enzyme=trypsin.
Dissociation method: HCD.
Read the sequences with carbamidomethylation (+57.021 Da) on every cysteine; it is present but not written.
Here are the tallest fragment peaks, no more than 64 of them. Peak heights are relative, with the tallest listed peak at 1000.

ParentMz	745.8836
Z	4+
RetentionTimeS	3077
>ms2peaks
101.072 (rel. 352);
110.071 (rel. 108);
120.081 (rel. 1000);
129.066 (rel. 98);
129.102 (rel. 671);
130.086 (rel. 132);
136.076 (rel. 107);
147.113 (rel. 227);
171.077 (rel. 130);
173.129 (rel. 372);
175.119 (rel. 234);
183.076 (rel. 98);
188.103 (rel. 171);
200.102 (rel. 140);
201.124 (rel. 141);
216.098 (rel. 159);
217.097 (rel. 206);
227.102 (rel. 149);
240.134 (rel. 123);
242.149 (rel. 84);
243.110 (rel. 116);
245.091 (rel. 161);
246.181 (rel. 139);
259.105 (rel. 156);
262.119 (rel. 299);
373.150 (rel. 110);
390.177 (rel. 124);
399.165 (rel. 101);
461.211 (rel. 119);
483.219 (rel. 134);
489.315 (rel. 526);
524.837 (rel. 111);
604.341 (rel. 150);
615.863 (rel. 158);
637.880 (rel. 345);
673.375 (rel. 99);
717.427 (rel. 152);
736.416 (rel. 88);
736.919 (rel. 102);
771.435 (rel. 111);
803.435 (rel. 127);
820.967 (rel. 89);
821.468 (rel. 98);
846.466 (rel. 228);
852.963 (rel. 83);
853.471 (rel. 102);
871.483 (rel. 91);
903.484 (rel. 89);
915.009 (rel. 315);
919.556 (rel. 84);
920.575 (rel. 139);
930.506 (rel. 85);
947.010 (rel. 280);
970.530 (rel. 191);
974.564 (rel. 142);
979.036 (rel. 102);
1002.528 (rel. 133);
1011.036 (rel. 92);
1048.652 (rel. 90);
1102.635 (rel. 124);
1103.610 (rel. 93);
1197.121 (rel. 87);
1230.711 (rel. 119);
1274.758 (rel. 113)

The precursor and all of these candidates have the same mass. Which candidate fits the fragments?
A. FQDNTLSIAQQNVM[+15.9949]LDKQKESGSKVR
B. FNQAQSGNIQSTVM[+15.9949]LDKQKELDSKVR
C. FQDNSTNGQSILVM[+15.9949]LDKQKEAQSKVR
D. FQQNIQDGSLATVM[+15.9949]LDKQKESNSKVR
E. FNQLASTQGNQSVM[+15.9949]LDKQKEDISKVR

B fits best.

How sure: 0.99
Annotation: 175.119 = y1; 489.315 = y4; 604.341 = y5; 717.427 = y6; 846.466 = y7; 974.564 = y8; 1102.635 = y9; 1230.711 = y10; 615.863 = y10^2+; 673.375 = y11^2+; 803.435 = y13^2+; 852.963 = y14^2+; 903.484 = y15^2+; 947.010 = y16^2+; 1011.036 = y17^2+; 262.119 = b2; 390.177 = b3; 461.211 = b4; 771.435 = y13-64^2+; 820.967 = y14-64^2+; 915.009 = y16-64^2+; 979.036 = y17-64^2+; 1002.528 = y17-17^2+; 245.091 = b2-17; 373.150 = b3-17; 173.129 = int(TV-28); 188.103 = int(QS-28); 200.102 = int(QA); 201.124 = int(TV); 216.098 = int(QS); 242.149 = int(IQ); 243.110 = int(NQ); 259.105 = int(SGN); 101.072 = immonium Q; 120.081 = immonium F; 821.468 = y14-64^2+ isotope; 853.471 = y14^2+ isotope